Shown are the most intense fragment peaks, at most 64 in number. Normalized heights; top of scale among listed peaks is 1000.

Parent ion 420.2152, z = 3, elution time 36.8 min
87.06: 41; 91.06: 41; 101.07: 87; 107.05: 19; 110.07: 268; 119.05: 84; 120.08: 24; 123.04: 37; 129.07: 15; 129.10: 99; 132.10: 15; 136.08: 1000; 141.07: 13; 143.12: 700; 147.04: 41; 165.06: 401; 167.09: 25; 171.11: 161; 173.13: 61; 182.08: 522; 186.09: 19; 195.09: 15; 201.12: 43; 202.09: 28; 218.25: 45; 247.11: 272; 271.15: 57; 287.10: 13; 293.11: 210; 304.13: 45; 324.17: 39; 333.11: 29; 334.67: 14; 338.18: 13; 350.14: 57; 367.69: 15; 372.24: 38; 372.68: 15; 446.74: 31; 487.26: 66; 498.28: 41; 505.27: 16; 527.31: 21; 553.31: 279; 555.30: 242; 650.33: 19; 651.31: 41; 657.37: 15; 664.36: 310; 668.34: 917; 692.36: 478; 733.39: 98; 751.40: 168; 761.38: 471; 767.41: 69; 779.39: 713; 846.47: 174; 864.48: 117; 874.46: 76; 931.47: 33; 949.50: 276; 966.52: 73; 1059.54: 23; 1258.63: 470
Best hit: RNLNGHSIGQY
Certainty: 99%
Elemental formula: C53H83N19O17 | Calculated monoisotopic mass: 1257.6214 Da | Share of listed intensity explained: 67% | Bond coverage: 8 of 10 | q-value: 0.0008 | Protein match: Methionine aminopeptidase 2 (METAP2, P50579) | Position in protein: 326-336 | Taxon: Homo sapiens | Precursor neutral mass: 1257.624 Da
Matched peaks: {"y1": 182.08, "b2": 271.15, "b4": 498.28, "b5": 555.30, "b6": 692.36, "b7": 779.39, "b8²⁺": 446.74, "b9": 949.50, "y2-NH3": 293.11, "y3-NH3": 350.14, "b7-H2O": 761.38, "b8-H2O": 874.46, "b10-H2O": 1059.54, "a5": 527.31, "a6": 664.36, "a7": 751.40, "p": 1258.63, "internal IG-CO": 143.12, "internal GH-CO": 167.09, "internal IG": 171.11, "internal SI-CO": 173.13, "internal GQ": 186.09, "internal GH": 195.09, "internal SI": 201.12, "internal HSI": 338.18, "immonium N": 87.06, "immonium Q": 101.07, "immonium H": 110.07, "immonium Y": 136.08}

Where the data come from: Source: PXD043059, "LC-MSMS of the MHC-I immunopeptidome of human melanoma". The sample under study is from Homo sapiens. Experimental condition: extract: MHC class I immunoprecipitated peptides. Proteolytic digestion was not part of the sample preparation. These spectra were measured on orbitrap.